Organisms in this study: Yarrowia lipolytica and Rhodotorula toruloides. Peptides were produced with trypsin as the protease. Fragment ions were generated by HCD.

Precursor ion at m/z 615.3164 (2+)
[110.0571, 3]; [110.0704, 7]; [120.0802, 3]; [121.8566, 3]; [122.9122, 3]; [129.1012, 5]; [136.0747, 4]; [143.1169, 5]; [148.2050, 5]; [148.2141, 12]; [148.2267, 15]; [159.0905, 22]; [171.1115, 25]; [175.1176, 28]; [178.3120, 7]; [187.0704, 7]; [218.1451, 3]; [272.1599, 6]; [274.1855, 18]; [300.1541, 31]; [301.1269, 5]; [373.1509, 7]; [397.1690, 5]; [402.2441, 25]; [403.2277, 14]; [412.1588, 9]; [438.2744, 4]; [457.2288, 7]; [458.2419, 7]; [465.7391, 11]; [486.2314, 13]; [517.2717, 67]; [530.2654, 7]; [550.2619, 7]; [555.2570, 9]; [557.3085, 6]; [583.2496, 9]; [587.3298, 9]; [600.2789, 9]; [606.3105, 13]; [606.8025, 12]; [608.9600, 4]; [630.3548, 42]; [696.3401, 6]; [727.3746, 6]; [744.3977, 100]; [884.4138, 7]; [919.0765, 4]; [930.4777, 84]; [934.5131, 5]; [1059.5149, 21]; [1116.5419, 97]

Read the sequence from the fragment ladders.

The precursor's neutral mass is 1228.618 Da, given m/z 615.3164 and charge 2+.

y series, reading in from the C-terminus, initial value water plus a proton (19.018):
y1 175.1176: +156.0998 = R
y2 274.1855: +99.0679 = V
y3 402.2441: +128.0586 = Q
y4 517.2717: +115.0276 = D
y5 630.3548: +113.0831 = L/I
y6 744.3977: +114.0429 = N
y7 930.4777: +186.0800 = W
y8 1059.5149: +129.0372 = E
y9 1116.5419: +57.0270 = G
Remainder from the last y ion to MH+: 113.08 = L/I

b series, read from the N-terminus, beginning at a proton (1.007):
b2 171.1115: +170.1042 = maybe A + V, or G + L/I; order not shown
b3 300.1541: +129.0426 = E
b4 486.2314: +186.0773 = W
b5 600.2789: +114.0475 = N

The matching sequence is IGEWNLDQVR, which has a calculated mass of 1228.620 Da. The steps do not tell L from I, so the letters chosen there are not shown by the ladders.

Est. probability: 99%
Fragment assignments:
143.1169 → a2
159.0905 → Imm-W
171.1115 → b2
175.1176 → y1
187.0704 → int GE
272.1599 → a3
274.1855 → y2
300.1541 → b3
301.1269 → int WN
373.1509 → int GEW
402.2441 → y3
457.2288 → y7-NH3 2+
465.7391 → y7 2+
486.2314 → b4
517.2717 → y4
530.2654 → y8 2+
550.2619 → y9-NH3 2+
583.2496 → b5-NH3
600.2789 → b5
606.3105 → prec-H2O 2+
606.8025 → prec-NH3 2+
630.3548 → y5
696.3401 → b6-NH3
727.3746 → y6-NH3
744.3977 → y6
930.4777 → y7
1059.5149 → y8
1116.5419 → y9